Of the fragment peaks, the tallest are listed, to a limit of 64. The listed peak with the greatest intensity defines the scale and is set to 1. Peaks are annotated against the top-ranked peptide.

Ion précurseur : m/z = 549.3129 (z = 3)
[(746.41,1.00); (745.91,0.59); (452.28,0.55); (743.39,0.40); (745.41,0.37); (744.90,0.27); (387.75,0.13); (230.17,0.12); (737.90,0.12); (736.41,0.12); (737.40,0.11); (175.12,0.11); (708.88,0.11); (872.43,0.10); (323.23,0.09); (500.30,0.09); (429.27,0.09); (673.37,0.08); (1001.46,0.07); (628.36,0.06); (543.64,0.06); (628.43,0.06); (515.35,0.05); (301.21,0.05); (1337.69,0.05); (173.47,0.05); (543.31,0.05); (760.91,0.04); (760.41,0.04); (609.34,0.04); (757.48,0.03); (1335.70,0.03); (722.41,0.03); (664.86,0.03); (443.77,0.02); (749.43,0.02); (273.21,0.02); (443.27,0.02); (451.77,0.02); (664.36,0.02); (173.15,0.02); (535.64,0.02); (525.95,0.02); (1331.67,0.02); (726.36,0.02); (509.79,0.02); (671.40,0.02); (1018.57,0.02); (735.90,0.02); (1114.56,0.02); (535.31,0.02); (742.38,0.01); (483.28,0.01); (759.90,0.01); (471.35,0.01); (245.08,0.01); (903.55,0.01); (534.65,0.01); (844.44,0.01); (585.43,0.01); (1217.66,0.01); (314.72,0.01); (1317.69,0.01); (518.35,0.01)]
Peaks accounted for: 175.12 (y_1), 323.23 (y_3^2+), 387.75 (y_4^2+), 903.55 (y_5), 452.28 (y_5^2+), 1018.57 (y_6), 509.79 (y_6^2+), 1217.66 (y_8), 609.34 (y_8^2+), 673.37 (y_9^2+), 301.21 (b_1), 429.27 (b_2), 500.30 (b_3), 628.36 (b_4), 743.39 (b_5), 872.43 (b_6), 1001.46 (b_7), 1114.56 (b_8), 736.41 (b_9^2+), 515.35 (y_2-NH3), 628.43 (y_3-NH3), 314.72 (y_3-NH3^2+), 757.48 (y_4-NH3), 443.27 (y_5-H2O^2+), 664.36 (y_9-H2O^2+), 483.28 (b_3-NH3), 726.36 (b_5-NH3), 273.21 (a_1), 844.44 (a_6), 543.31 (p-H2O^3+), 543.64 (p-NH3^3+), 245.08 (int DE), 471.35 (int LK(+229.16)), 230.17 (whole tag), 443.77 (y_5-H2O^2+ M+1), 664.86 (y_9-H2O^2+ M+1)
First choice: (+229.16)-AQAQDEELK(+229.16)R, probability 0.99
Mods: a TMT 6/10/11-plex tag on the N-terminus and a TMT 6/10/11-plex tag on K9
Monoisotopic mass: 1644.9201 Da
Precursor error: -1.9 ppm
Share of listed intensity explained: 46%
Protein match: Band 7 domain-containing protein (CTHT_0019930, G0S372)
Position in protein: 303-312
Organism: Chaetomium thermophilum
Order not fixed by the main ion series: none

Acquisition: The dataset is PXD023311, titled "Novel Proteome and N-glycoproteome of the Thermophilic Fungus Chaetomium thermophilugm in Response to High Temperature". The sample was obtained from Thermochaetoides thermophila. Enzymatic digestion was performed using trypsin. How were the spectra acquired? On Q Exactive Plus, using HCD.